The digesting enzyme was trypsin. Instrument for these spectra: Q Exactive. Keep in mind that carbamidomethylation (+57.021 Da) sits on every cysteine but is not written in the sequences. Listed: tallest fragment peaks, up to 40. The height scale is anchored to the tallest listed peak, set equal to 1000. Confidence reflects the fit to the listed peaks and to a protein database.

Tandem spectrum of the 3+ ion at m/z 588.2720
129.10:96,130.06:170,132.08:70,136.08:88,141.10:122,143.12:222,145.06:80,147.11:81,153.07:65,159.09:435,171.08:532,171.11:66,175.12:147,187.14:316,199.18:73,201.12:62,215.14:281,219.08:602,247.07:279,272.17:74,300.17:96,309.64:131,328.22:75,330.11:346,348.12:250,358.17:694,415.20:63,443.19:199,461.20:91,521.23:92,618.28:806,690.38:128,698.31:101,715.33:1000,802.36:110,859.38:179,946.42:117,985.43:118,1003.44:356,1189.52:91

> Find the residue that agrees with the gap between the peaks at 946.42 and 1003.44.
With a residue mass of 57.02, glycine (G) matches the gap of 57.02.

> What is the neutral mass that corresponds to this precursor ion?
From (m/z − 1.00728) × 3 we get 1761.794 Da.

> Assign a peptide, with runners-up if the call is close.
DMTLLWGSGSPPCWR
Estimated probability: 99%

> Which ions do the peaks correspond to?
145.06: GS internal; 159.09: immonium W; 175.12: y(1); 187.14: TL-CO internal; 215.14: TL internal; 219.08: a(2); 247.07: b(2); 272.17: LW-CO internal; 300.17: LW internal; 309.64: y(4) 2+; 328.22: TLL internal; 330.11: b(3)-H2O; 348.12: b(3); 358.17: y(5) 2+; 443.19: b(4)-H2O; 461.20: b(4); 521.23: y(3); 618.28: y(4); 698.31: y(5)-NH3; 715.33: y(5); 802.36: y(6); 859.38: y(7); 946.42: y(8); 985.43: y(9)-H2O; 1003.44: y(9); 1189.52: y(10)